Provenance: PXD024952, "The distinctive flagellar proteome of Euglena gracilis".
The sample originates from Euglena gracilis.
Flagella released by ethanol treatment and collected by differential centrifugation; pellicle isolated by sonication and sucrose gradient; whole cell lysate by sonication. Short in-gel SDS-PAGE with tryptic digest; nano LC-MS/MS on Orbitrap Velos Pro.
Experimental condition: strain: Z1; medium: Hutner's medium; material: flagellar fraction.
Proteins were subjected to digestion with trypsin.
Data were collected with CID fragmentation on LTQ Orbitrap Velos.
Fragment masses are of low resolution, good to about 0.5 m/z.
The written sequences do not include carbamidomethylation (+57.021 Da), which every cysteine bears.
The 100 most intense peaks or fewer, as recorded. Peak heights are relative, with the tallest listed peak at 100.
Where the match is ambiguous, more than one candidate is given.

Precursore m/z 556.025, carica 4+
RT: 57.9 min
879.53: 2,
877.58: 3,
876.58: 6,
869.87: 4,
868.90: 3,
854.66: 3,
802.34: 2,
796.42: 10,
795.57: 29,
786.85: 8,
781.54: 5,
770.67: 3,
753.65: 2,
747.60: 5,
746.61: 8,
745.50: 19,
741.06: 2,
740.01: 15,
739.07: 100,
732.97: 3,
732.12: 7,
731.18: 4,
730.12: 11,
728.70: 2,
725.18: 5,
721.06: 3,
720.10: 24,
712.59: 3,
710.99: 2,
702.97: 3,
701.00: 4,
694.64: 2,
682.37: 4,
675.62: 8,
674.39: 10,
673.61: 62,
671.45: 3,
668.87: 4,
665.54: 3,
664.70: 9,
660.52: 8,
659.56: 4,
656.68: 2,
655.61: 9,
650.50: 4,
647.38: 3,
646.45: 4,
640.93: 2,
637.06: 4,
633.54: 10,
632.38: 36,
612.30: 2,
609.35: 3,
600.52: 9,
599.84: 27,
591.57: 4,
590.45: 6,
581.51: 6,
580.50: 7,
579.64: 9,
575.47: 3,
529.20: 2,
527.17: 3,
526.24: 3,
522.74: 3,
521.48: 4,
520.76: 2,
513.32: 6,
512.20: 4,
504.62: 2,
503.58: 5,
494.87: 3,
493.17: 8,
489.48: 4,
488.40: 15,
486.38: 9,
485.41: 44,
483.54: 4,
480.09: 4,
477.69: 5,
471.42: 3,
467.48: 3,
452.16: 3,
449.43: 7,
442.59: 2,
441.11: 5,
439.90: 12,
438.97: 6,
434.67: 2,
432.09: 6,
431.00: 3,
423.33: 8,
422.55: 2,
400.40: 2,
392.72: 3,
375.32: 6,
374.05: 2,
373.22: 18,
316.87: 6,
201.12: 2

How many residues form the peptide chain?
Peptide length = 19 residues.

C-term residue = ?
That is lysine (K).

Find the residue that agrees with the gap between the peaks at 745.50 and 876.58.
The distance between the peaks is 131.08, which fits the residue mass of methionine (M), 131.04.

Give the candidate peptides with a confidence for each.
HADNKIDFQEFMIM[Oxidation]PIGAK
Estimated confidence: near certain, 99%

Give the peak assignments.
y(5) = 485.41, y(6) = 632.38, y(7) = 745.50, y(7)(2+) = 373.22, y(8) = 876.58, b(10)(2+) = 599.84, b(11)(2+) = 673.61, b(12)(2+) = 739.07, b(13)(2+) = 795.57, b(12)-H2O(2+) = 730.12, y(5)+i = 486.38, y(6)+i = 633.54, y(7)+i = 746.61, y(8)+i = 877.58

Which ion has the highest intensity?
That peak, m/z 739.07, is b(12)(2+): the first 12 residues (HADNKIDFQEFM), charge 2+.

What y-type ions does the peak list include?
y5, y6, y7 and y8.

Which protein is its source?
phosphopyruvate hydratase (eno29, Q9LEK6), residues 212 to 230.

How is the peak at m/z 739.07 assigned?
For m/z 739.07, the assignment is b(12)(2+): the first 12 residues (HADNKIDFQEFM), charge 2+.